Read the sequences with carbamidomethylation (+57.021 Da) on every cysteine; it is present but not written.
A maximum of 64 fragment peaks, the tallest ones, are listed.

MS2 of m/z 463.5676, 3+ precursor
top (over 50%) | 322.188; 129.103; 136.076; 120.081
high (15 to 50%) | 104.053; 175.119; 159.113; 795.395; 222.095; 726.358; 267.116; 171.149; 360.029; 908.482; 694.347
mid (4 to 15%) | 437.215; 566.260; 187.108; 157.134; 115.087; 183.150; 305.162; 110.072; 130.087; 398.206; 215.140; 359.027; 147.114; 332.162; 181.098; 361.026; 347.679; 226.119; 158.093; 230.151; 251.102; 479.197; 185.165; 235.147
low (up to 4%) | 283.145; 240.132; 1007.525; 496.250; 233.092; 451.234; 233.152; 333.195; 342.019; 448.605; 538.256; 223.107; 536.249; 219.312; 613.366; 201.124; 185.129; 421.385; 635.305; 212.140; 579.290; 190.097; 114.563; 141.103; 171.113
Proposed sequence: MYSVLTKEDFR
Estimated probability: 99%
PTMs: none; Theoretical neutral mass: 1387.6806 Da; Mass error: +0.3 ppm; Measured neutral mass: 1387.681 Da; Stretches of unproven order: M1-V4
Peaks accounted for: {"104.053": "Imm-M", "120.081": "Imm-F", "136.076": "Imm-Y", "158.093": "y1-17", "159.113": "int(SV-28)", "175.119": "y1", "187.108": "int(SV)", "212.140": "int(TK-18)", "215.140": "int(LT)", "223.107": "int(YS-28)", "230.151": "int(TK)", "233.092": "int(YS-18)", "251.102": "int(YS)", "267.116": "a2", "305.162": "y2-17", "322.188": "y2", "347.679": "y5(2+)", "398.206": "y6(2+)", "437.215": "y3", "566.260": "y4", "694.347": "y5", "795.395": "y6", "908.482": "y7"}

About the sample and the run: The sample analysed here came from Homo sapiens. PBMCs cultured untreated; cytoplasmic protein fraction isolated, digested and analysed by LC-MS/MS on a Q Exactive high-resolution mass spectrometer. Conditions of this sample: material: peripheral blood mononuclear cells; treatment: untreated control; extract: cytoplasmic proteins; method: LC-MS/MS, Q Exactive. Protein digestion was performed with trypsin. Fragmentation mode: HCD.